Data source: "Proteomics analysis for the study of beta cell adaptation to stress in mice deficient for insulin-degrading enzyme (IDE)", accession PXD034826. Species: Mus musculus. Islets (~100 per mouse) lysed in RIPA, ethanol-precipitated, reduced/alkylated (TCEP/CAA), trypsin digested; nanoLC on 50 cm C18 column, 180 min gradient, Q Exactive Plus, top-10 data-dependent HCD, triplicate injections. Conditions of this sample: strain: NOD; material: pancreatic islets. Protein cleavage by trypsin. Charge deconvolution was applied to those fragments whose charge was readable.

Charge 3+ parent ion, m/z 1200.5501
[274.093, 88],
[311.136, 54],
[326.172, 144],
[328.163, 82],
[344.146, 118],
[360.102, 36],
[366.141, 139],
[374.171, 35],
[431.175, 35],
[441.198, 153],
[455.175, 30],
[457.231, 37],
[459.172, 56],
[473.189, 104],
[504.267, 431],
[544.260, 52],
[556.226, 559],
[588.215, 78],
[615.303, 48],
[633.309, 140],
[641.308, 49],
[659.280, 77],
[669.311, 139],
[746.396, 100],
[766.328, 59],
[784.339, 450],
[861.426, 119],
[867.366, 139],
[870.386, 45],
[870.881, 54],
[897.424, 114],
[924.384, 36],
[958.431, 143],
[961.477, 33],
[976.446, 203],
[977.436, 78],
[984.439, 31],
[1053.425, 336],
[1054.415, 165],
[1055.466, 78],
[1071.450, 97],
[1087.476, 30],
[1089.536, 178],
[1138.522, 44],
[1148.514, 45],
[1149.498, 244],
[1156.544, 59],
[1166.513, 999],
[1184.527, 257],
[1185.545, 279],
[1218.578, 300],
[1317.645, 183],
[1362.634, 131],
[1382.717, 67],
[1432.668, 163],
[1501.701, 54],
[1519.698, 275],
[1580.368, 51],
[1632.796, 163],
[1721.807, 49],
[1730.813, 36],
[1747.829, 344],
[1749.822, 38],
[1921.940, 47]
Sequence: EPWDGK[Carbamidomethyl]DGELPVEDDIDLSDVELDDLEKDEL
Estimated confidence: unlikely
Could also be: [Carbamidomethyl]-EPWDGKDGELPVEDDIDLSDVELDDLEKDEL - unlikely; EPWD[Carbamidomethyl]GKDGELPVEDDIDLSDVELDDLEKDEL - unlikely; EPWDGKD[Carbamidomethyl]GELPVEDDIDLSDVELDDLEKDEL - unlikely
Ions assigned (first sequence): 326.172 -> internal PVE | 344.146 -> internal VED | 441.198 -> internal PVED | 457.231 -> internal DIDL | 459.172 -> internal VEDD | 473.189 -> internal EDDI | 504.267 -> y4 | 556.226 -> internal PVEDD | 615.303 -> y5-H2O | 633.309 -> y5 | 641.308 -> internal PWDGK[Carbamidomethyl] | 669.311 -> internal PVEDDI | 746.396 -> y6 | 861.426 -> y7 | 867.366 -> b7-H2O | 870.386 -> b15++ | 870.881 -> b15++ isotope | 924.384 -> b8-H2O | 958.431 -> y8-H2O | 976.446 -> y8 | 984.439 -> b17++ | 1053.425 -> b9-H2O | 1054.415 -> b9-NH3 | 1071.450 -> b9 | 1089.536 -> y9 | 1166.513 -> b10-H2O | 1184.527 -> b10 | 1218.578 -> y10 | 1317.645 -> y11 | 1362.634 -> b12-H2O | 1432.668 -> y12 | 1501.701 -> y13-H2O | 1519.698 -> y13 | 1632.796 -> y14 | 1730.813 -> y15-NH3 | 1747.829 -> y15